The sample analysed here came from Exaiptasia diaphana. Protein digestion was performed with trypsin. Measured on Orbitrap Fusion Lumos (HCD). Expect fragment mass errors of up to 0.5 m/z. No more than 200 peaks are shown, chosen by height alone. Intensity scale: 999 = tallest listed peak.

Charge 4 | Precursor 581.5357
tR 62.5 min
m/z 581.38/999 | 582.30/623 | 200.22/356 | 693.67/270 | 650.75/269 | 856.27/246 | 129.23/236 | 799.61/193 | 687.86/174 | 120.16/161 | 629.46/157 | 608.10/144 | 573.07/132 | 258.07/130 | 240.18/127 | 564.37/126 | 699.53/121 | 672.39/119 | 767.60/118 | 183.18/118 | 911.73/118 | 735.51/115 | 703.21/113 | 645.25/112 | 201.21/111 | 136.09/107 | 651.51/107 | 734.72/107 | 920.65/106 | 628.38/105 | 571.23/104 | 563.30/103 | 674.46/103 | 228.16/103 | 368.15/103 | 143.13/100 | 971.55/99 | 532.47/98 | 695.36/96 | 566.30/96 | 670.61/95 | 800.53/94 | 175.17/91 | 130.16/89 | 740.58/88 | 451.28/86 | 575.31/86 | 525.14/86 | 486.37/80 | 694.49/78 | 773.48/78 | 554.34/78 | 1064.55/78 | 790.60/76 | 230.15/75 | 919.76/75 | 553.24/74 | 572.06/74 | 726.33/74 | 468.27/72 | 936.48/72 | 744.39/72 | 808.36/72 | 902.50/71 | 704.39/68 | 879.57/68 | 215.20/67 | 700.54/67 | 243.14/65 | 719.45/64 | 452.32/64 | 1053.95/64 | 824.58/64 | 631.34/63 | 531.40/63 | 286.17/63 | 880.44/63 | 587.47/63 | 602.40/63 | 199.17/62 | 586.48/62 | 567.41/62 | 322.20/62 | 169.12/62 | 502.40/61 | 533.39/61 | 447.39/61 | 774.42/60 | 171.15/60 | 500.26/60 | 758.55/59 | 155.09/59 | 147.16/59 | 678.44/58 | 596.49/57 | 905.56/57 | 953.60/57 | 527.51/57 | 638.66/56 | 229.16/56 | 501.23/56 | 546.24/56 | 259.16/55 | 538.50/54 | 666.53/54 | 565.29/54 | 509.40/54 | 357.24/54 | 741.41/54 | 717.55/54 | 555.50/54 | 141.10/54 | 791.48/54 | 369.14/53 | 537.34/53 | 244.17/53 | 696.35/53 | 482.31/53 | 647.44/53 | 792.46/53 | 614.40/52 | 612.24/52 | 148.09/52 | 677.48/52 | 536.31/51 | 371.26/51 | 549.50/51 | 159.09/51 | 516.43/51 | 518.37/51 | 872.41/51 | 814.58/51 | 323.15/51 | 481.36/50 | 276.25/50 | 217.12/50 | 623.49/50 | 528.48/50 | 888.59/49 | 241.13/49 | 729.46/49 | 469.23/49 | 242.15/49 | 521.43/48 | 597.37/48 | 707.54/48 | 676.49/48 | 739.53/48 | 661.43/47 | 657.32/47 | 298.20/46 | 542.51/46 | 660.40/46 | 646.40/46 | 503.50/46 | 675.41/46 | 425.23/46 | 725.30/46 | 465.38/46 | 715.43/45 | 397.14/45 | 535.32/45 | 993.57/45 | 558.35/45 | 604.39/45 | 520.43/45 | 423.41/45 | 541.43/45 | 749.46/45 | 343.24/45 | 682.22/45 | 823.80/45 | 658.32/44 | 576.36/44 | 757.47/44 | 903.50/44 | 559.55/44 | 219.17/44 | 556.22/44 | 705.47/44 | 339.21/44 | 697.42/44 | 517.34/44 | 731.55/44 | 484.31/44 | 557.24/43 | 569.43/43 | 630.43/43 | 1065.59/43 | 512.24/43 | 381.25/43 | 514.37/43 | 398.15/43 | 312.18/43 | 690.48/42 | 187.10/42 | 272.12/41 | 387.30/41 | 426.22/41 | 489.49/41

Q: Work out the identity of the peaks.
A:
imm. F: 120.16
y1: 175.17
a2: 200.22
b2: 228.16
y2: 322.20
b3: 357.24
y3: 451.28
y4 or b9^2+: 566.30
y5: 695.36
y5 isotope: 696.35
y16^3+: 699.53
b6: 726.33
y11^2+: 734.72
b12^2+: 758.55
y12^2+: 799.61
y6: 808.36
y13^2+: 856.27
y7: 936.48
y8: 1064.55
y8 isotope: 1065.59

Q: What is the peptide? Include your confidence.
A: NLEQQLEEFKKQLEDEM[Oxidation]R
Confidence in the match: 99%
Next best: none close

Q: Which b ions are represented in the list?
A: b2, b3, b6 and b12.

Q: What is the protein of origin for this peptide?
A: Myosin heavy chain (A0A913XA98), residues 1293 to 1310; the same sequence is also encoded elsewhere (other genes: 1).